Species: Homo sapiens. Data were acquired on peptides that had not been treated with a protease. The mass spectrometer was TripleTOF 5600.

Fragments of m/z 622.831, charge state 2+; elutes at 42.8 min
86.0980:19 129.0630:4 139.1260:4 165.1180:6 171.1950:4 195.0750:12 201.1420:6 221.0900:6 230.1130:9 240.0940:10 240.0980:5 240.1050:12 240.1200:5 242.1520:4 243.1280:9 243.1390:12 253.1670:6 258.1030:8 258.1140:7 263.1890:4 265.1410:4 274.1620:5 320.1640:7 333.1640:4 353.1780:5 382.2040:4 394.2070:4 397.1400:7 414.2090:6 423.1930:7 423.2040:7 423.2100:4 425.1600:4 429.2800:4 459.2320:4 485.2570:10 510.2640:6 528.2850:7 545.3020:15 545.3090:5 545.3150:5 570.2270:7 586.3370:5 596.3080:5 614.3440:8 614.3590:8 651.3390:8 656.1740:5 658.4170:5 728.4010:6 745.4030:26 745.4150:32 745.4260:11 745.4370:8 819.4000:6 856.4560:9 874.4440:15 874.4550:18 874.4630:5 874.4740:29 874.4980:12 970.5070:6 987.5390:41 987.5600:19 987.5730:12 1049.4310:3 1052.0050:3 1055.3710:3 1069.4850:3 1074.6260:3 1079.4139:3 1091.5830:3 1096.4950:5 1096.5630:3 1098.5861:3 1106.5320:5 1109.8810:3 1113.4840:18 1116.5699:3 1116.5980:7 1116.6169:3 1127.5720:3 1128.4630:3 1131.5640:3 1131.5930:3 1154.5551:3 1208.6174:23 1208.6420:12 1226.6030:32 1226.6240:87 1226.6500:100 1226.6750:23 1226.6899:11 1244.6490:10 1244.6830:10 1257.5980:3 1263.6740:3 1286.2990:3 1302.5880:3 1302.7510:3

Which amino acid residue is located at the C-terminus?
Leucine or isoleucine, i.e. L/I.

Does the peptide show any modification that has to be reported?
No.

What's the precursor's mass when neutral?
1243.647 Da, where the mass equals 2 times (m/z − 1.00728).

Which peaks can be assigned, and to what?
86.0980 immonium L/I | 230.1130 a2 | 240.0980 b2-H2O | 353.1780 b3-H2O | 528.2850 y4-NH3 | 545.3020 y4 | 728.4010 y6-NH3 | 745.4150 y6 | 856.4560 b7 | 874.4630 y7 | 970.5070 y8-NH3 | 987.5390 y8 | 1098.5861 y9-H2O | 1116.5980 y9 | 1244.6490 precursor

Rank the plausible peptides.
QELESLREQL
P(correct): 0.99

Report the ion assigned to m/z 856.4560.
The ion b7 accounts for m/z 856.4560: the first 7 residues (QELESLR), charge 1+.